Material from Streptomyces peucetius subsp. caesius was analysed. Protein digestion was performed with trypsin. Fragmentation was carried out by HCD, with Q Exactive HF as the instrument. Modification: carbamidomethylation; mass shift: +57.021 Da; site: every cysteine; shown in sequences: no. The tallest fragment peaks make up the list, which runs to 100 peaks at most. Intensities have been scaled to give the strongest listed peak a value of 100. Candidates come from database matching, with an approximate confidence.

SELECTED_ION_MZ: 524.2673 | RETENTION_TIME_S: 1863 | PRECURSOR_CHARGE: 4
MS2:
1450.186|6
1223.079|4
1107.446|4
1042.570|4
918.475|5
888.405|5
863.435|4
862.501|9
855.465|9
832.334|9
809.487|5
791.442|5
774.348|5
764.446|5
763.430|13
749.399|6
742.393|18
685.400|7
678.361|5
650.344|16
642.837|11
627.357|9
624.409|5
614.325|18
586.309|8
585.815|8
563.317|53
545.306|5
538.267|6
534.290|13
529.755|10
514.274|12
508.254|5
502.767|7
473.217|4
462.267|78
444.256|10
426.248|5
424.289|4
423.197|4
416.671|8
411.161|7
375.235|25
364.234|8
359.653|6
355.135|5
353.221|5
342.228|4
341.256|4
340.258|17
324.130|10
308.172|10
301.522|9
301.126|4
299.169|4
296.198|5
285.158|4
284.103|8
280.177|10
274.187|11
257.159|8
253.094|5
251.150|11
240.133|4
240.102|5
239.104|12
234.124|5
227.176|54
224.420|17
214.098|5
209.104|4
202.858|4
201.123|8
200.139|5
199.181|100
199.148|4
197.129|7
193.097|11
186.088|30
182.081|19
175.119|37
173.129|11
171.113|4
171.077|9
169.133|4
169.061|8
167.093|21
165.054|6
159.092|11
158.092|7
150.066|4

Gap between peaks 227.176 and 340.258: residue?
The gap is 113.082, which matches leucine or isoleucine (L/I), residue mass 113.084.

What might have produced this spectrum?
LLILHADHEQNCSTSTVR [very high, 99%]

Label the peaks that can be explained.
175.119: y1
274.187: y2
375.235: y3
462.267: y4
563.317: y5
650.344: y6
227.176: b2
340.258: b3
1042.570: b9
585.815: b10^2
642.837: b11^2
158.092: y1-17
257.159: y2-17
444.256: y4-18
545.306: y5-18
199.181: a2
173.129: int(TV-28)
201.123: int(TV)
209.104: int(HA)
251.150: int(LH)
253.094: int(DH)
324.130: int(HAD)
364.234: int(ILH)

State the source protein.
Citrate synthase (OGH68_12335, A0ABY6I8L1), residues 223 to 240.